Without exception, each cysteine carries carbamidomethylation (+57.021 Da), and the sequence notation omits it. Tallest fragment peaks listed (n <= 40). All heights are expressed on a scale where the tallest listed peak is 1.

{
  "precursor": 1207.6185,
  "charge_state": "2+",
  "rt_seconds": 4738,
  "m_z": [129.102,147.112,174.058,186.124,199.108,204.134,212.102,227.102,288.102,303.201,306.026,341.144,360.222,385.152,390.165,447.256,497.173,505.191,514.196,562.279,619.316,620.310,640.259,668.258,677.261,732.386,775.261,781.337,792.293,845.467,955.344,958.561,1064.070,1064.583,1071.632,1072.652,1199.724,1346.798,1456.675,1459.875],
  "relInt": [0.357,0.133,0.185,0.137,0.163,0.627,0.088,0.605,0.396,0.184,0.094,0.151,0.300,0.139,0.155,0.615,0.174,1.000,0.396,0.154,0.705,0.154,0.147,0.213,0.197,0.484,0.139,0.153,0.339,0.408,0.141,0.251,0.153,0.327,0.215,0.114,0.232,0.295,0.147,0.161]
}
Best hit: (ac)-MNPEYDYLFKLLLIGDSGVGK 0.99
Mods: acetylation on the N-terminus | Elemental formula: C112H172N24O33S | Intensity explained: 92% | Backbone bonds with an ion: 20 of 20 | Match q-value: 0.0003
Peak annotations:
- y1, 147.112
- y2, 204.134
- y3, 303.201
- y4, 360.222
- y5, 447.256
- y6, 562.279
- y7, 619.316
- y8, 732.386
- y9, 845.467
- y10, 958.561
- y11, 1071.632
- y12, 1199.724
- y13, 1346.798
- y14, 1459.875
- y19++, 1064.070
- b1, 174.058
- b2, 288.102
- b3, 385.152
- b4, 514.196
- b5, 677.261
- b6, 792.293
- b7, 955.344
- b11, 1456.675
- y1-H2O, 129.102
- y2-H2O, 186.124
- b4-NH3, 497.173
- b6-NH3, 775.261
- PE-CO internal, 199.108
- NP internal, 212.102
- PE internal, 227.102
- NPE internal, 341.144
- PEY internal, 390.165
- PEYD internal, 505.191
- PEYDY internal, 668.258
- PEYDYL internal, 781.337

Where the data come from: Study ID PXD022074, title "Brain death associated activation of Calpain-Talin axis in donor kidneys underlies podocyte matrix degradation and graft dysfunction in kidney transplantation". Sample origin: Homo sapiens. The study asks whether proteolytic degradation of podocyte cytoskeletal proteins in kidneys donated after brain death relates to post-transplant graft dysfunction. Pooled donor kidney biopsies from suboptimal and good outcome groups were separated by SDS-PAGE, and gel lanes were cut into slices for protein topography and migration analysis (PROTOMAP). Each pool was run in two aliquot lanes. Sample conditions: run type: fraction series; material: kidney cortex biopsy, pooled; fraction: gel slice 20. Digestion enzyme: trypsin. Instrument | Q Exactive HF.